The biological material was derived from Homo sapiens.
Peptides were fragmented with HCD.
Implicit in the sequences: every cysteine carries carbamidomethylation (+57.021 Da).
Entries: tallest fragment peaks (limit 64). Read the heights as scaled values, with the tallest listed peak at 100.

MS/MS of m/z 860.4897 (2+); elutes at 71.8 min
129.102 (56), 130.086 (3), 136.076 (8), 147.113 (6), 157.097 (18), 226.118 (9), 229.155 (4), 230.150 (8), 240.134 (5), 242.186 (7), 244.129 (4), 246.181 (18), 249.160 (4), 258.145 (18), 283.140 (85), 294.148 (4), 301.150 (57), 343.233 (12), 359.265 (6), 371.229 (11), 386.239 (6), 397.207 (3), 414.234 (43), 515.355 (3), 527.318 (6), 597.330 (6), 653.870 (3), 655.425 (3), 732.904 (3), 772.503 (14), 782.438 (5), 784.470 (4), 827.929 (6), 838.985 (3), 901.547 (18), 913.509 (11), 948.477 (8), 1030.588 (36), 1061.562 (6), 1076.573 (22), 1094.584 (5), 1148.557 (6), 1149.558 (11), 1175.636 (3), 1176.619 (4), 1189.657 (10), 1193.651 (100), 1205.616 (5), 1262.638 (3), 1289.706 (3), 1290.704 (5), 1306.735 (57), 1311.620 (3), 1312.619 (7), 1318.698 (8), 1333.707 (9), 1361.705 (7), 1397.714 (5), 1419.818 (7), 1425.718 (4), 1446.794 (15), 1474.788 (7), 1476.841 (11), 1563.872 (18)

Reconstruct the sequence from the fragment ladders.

The neutral mass calculated from the precursor m/z 860.4897 and charge 2+ is 1718.965 Da.

y ions read from the C-terminal end; the starting point is water plus a proton (19.018):
y2 246.181: +227.163 = perhaps K + V (order unknown)
y3 359.265: +113.084 = L/I
y? 515.355: +156.090 = perhaps R, or G + V (order unknown)
y? 772.503: +257.148 = perhaps E + K, or R + T (order unknown)
y? 901.547: +129.044 = E
y? 1030.588: +129.041 = E
y? 1193.651: +163.063 = Y
y? 1306.735: +113.084 = L/I
y? 1419.818: +113.083 = L/I
y? 1476.841: +57.023 = G
y? 1563.872: +87.031 = S
Subtracting the last y ion from MH+: 156.10 = perhaps R, or G + V (order unknown)

b fragments, read from the N-terminus, starting with one proton (1.007):
b? 157.097: +156.090 = perhaps R, or G + V (order unknown)
b? 244.129: +87.032 = S
b? 301.150: +57.021 = G
b? 414.234: +113.084 = L/I
b? 527.318: +113.084 = L/I
b? 1205.616: +678.298 = a gap, not read here
b? 1262.638: +57.022 = G
b? 1361.705: +99.067 = V
b? 1474.788: +113.083 = L/I
Difference between MH+ less water and the last b ion: 227.17 = perhaps K + V (order unknown)

The steps fix (156.090 Da)SGLLYEE(257.148 Da)GVL(227.163 Da), where a mass stands for residues that they leave open. Any L could be I.

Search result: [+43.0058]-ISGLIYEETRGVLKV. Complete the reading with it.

[+43.0058]-I weighs 156.090, for the gap of 156.090.
TR weighs 257.149, for the gap of 257.148.
KV weighs 227.163, for the gap of 227.163.
Peptide mass: 1718.957 Da (calculated).

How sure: 99%
Assignments:
246.18 y2
359.27 y3
515.36 y5
772.50 y7
901.55 y8
1030.59 y9
1193.65 y10
597.33 y10++
1306.74 y11
653.87 y11++
1419.82 y12
1476.84 y13
1563.87 y14
782.44 y14++
157.10 b1
244.13 b2
301.15 b3
414.23 b4
527.32 b5
1205.62 b10
1262.64 b11
1361.71 b12
1474.79 b13
229.16 y2-NH3
1175.64 y10-H2O
1176.62 y10-NH3
1289.71 y11-NH3
226.12 b2-H2O
283.14 b3-H2O
129.10 a1
386.24 a4
1333.71 a12
1446.79 a13
240.13 internal SGL-H2O
242.19 internal LK
258.15 internal SGL
371.23 internal SGLI
136.08 Imm-Y
1290.70 y11-NH3 iso1